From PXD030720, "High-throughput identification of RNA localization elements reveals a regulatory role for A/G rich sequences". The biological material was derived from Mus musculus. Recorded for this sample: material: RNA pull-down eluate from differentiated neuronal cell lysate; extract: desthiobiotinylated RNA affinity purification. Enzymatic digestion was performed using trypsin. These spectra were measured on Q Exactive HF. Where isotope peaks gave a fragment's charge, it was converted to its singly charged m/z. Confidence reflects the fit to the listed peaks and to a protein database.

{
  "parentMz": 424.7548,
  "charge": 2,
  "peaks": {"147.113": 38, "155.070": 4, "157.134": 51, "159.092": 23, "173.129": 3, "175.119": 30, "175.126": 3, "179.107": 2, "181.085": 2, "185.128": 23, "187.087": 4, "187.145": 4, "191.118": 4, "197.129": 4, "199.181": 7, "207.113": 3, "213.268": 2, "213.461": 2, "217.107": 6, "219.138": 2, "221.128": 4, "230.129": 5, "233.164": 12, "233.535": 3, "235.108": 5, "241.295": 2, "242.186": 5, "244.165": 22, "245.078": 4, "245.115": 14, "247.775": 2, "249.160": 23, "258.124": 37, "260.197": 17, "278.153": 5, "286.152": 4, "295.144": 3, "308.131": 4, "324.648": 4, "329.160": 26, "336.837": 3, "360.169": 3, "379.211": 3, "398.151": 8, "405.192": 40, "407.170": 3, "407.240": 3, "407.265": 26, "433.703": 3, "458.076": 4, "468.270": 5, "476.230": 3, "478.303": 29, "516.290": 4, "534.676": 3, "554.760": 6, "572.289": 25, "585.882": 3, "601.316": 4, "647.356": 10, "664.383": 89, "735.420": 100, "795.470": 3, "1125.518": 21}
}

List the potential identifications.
{"IAWAFLK": 0.99}

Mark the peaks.
147.113 (y1); 157.134 (a2); 159.092 (imm(W)); 185.128 (b2); 230.129 (AW-CO internal); 242.186 (y2-H2O); 258.124 (AW internal); 260.197 (y2); 329.160 (AWA internal); 405.192 (WAF internal); 407.265 (y3); 476.230 (AWAF internal); 478.303 (y4); 647.356 (y5-NH3); 664.383 (y5); 735.420 (y6)

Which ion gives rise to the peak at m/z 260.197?
The ion y2 accounts for m/z 260.197: the last 2 residues (LK), charge 1+.

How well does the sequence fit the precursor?
The m/z should be 424.7551 in theory, so the error is -0.7 ppm.

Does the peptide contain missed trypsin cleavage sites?
Count: 0.

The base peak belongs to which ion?
You are looking at y6 at m/z 735.420, which corresponds to the last 6 residues (AWAFLK), charge 1+.